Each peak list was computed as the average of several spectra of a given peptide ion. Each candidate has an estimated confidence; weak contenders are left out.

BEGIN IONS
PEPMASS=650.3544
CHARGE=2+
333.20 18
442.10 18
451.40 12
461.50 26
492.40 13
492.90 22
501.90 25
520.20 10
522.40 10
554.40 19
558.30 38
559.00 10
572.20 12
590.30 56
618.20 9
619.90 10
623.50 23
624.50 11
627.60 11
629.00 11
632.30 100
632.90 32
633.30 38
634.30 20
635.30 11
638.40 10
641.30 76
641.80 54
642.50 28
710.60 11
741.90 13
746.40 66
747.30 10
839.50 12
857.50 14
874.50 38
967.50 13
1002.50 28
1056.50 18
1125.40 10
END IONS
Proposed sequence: ALIQQGVEQGTR
Conf.: almost certain, 99%
Mods: none | Formula: C54H94N18O19 | Calculated mass: 1298.6943 Da | Share of listed intensity explained: 42% | Order not shown by the fragments: A1-L2, G6-V7, G10-R12
Peak annotations:
333.20: y3
501.90: y9^2+
554.40: b5
558.30: y10^2+
572.20: y5-H2O
590.30: y5
641.30: prec-H2O^2+
746.40: y7
747.30: y7 13C
839.50: b8
874.50: y8
967.50: b9
1002.50: y9

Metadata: The sample was sourced from Gallus gallus. Note that fragmentation was by CID. Fragment tolerance: 0.5 m/z.